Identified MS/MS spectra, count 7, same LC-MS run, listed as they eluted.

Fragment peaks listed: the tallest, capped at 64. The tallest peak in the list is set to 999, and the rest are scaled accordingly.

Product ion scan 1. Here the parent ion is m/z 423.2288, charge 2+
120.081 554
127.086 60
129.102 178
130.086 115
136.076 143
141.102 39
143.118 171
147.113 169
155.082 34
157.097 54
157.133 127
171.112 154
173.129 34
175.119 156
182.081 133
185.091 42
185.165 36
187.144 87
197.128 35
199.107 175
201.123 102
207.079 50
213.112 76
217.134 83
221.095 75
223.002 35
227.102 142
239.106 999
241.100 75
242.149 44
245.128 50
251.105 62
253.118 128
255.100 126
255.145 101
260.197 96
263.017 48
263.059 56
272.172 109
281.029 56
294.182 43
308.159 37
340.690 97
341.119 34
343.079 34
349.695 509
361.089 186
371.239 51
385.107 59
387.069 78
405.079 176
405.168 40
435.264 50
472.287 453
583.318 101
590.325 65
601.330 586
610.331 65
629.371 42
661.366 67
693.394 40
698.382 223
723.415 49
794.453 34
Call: FPETVPR
Match confidence: confident
Mods: none
Bond coverage: 6 of 6
Organism: Homo sapiens
Precursor neutral mass: 844.443 Da
Order not shown by the fragments: none
Fragment matches: 175.119 -> y(1) | 272.172 -> y(2) | 371.239 -> y(3) | 472.287 -> y(4) | 601.330 -> y(5) | 698.382 -> y(6) | 349.695 -> y(6)++ | 245.128 -> b(2) | 255.145 -> y(2)-NH3 | 583.318 -> y(5)-H2O | 340.690 -> y(6)-H2O++ | 217.134 -> a(2) | 120.081 -> F immonium

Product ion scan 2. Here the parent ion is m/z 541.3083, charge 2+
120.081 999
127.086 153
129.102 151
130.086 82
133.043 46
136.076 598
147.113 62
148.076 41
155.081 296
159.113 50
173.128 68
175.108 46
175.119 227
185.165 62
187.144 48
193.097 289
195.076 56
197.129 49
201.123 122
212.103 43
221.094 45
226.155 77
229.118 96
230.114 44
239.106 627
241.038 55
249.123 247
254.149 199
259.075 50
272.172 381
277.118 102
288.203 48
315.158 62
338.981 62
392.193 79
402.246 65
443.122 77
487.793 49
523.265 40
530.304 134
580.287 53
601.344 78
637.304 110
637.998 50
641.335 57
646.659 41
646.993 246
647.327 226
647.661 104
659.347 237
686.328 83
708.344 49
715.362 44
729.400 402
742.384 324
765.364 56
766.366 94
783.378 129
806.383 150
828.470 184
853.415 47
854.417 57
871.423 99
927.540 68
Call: GPVVGAGLGAGAR
Match confidence: fairly confident
Mods: none
Bond coverage: 5 of 12
Organism: Homo sapiens
Precursor neutral mass: 1080.602 Da
Order not shown by the fragments: G1-P2, G5-A6, G7-A12
Fragment matches: 175.119 -> y(1) | 601.344 -> y(7) | 729.400 -> y(9) | 828.470 -> y(10) | 927.540 -> y(11) | 155.081 -> b(2) | 254.149 -> b(3) | 127.086 -> a(2) | 226.155 -> a(3)

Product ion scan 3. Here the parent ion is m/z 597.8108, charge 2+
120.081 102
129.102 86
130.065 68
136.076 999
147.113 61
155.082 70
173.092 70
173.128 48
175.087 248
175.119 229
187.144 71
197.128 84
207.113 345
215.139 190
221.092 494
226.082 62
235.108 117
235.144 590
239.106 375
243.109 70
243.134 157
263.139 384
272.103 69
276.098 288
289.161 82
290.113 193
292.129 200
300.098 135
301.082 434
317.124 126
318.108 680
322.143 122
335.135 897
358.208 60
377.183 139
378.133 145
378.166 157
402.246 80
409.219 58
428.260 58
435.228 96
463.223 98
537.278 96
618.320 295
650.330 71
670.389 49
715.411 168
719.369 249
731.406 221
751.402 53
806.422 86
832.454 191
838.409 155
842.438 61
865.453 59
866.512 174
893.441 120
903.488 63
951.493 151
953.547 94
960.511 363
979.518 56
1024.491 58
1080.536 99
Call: AYGALTENVTR
Match confidence: confident
Mods: none
Bond coverage: 6 of 10
Organism: Homo sapiens
Precursor neutral mass: 1193.607 Da
Order not shown by the fragments: A1-Y2, E7-T10
Fragment matches: 175.119 -> y(1) | 618.320 -> y(5) | 719.369 -> y(6) | 832.454 -> y(7) | 903.488 -> y(8) | 960.511 -> y(9) | 235.108 -> b(2) | 292.129 -> b(3) | 358.208 -> y(3)-NH3 | 207.113 -> a(2) | 136.076 -> Y immonium
Another precursor seems to contribute: NQSPVLEPVGR, 2+, precursor 598.33. Ions: 243.109 -> b(2) | 428.260 -> y(4) | 670.389 -> y(6) | 866.512 -> y(8) | 953.547 -> y(9)

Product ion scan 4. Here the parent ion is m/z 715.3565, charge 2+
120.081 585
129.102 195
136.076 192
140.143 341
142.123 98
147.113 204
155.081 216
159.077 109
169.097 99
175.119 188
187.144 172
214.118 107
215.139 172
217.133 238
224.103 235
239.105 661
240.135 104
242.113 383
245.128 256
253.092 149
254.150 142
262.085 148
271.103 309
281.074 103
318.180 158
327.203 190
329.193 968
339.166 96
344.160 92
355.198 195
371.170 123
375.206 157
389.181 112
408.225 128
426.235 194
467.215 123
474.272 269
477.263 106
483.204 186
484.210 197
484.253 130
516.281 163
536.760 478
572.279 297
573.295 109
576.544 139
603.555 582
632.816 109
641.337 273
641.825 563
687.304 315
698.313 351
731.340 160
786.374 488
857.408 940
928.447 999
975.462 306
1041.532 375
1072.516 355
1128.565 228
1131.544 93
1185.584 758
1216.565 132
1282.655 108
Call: FPGSLAAVDQDGPR
Match confidence: confident
Mods: none
Bond coverage: 11 of 13
Organism: Homo sapiens
Precursor neutral mass: 1428.698 Da
Order not shown by the fragments: Q10-D11, G12-P13
Fragment matches: 175.119 -> y(1) | 329.193 -> y(3) | 572.279 -> y(5) | 687.304 -> y(6) | 786.374 -> y(7) | 857.408 -> y(8) | 928.447 -> y(9) | 1041.532 -> y(10) | 1128.565 -> y(11) | 1185.584 -> y(12) | 641.825 -> y(13)++ | 245.128 -> b(2) | 389.181 -> b(4) | 632.816 -> y(13)-H2O++ | 371.170 -> b(4)-H2O | 484.253 -> b(5)-H2O | 217.133 -> a(2) | 155.081 -> internal-PG | 224.103 -> internal-PGS-H2O | 242.113 -> internal-PGS | 355.198 -> internal-PGSL | 426.235 -> internal-PGSLA | 120.081 -> F immonium

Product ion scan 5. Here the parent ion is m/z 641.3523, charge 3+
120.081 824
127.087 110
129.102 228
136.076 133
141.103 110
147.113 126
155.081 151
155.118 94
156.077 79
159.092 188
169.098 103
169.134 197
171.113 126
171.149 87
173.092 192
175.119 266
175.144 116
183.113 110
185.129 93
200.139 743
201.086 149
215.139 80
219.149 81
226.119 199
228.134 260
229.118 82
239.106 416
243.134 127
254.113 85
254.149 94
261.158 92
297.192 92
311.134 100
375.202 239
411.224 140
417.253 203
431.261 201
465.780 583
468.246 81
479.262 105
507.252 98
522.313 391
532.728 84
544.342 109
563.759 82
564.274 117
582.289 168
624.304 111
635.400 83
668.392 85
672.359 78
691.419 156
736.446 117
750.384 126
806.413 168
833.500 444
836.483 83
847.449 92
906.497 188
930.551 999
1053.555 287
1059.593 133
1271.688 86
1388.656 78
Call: EAAGPVGPALEPPTLPLHR
Match confidence: confident
Mods: none
Bond coverage: 10 of 18
Organism: Homo sapiens
Precursor neutral mass: 1921.035 Da
Order not shown by the fragments: E1-A2, A3-G7, P8-A9, P16-H18
Fragment matches: 175.119 -> y(1) | 522.313 -> y(4) | 635.400 -> y(5) | 736.446 -> y(6) | 833.500 -> y(7) | 417.253 -> y(7)++ | 930.551 -> y(8) | 465.780 -> y(8)++ | 1059.593 -> y(9) | 201.086 -> b(2) | 582.289 -> b(7) | 750.384 -> b(9) | 254.113 -> b(3)-H2O | 311.134 -> b(4)-H2O | 507.252 -> b(6)-H2O | 564.274 -> b(7)-H2O | 173.092 -> a(2) | 226.119 -> internal-AGP | 254.149 -> internal-GPV | 411.224 -> internal-PALE

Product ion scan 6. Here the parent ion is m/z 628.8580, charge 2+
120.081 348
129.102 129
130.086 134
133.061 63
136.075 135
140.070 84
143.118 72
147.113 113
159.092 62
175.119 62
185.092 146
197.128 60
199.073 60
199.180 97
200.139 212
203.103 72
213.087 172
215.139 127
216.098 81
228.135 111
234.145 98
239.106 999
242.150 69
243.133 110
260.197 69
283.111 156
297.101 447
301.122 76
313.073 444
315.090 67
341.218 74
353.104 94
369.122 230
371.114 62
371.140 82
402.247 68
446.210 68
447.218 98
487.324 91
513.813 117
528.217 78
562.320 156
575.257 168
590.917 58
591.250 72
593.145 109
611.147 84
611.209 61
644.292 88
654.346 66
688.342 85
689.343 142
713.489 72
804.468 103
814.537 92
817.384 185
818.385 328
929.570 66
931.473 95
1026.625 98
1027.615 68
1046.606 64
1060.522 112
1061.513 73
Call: ETPDTLLNILK
Match confidence: fairly confident
Mods: none
Bond coverage: 7 of 10
Organism: Homo sapiens
Precursor neutral mass: 1255.701 Da
Order not shown by the fragments: E1-T2, N8-I9
Fragment matches: 147.113 -> y(1) | 260.197 -> y(2) | 487.324 -> y(4) | 713.489 -> y(6) | 814.537 -> y(7) | 929.570 -> y(8) | 1026.625 -> y(9) | 513.813 -> y(9)++ | 129.102 -> y(1)-H2O | 130.086 -> y(1)-NH3 | 213.087 -> b(2)-H2O | 203.103 -> a(2)

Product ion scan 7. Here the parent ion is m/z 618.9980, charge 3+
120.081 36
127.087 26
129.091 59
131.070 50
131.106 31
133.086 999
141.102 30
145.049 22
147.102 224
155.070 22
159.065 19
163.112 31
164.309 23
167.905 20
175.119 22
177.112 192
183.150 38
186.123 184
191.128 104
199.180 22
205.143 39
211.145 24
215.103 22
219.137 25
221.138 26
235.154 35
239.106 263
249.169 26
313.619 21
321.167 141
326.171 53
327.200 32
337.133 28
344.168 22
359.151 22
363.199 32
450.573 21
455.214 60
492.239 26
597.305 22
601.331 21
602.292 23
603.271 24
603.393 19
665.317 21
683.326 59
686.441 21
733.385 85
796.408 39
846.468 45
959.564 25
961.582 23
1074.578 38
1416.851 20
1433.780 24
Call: NVPLDEIDLLIQETSR
Match confidence: fairly confident
Mods: none
Bond coverage: 6 of 15
Organism: Homo sapiens
Precursor neutral mass: 1853.972 Da
Order not shown by the fragments: N1-I7, D8-L9, I11-Q12, T14-S15
Fragment matches: 175.119 -> y(1) | 363.199 -> y(3) | 492.239 -> y(4) | 733.385 -> y(6) | 846.468 -> y(7) | 1074.578 -> y(9) | 602.292 -> y(5)-H2O | 603.271 -> y(5)-NH3 | 186.123 -> a(2)

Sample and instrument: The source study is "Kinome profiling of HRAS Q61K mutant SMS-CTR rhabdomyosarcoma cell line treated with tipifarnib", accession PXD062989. The sample was prepared from Homo sapiens. The sample: strain: SMS-CTR; material: rhabdomyosarcoma cell line; genotype: HRAS Q61K mutant; extract: multiplexed kinase inhibitor bead enrichment. enzyme=trypsin. Peptides were fragmented with HCD and the spectra were recorded on Q Exactive HF.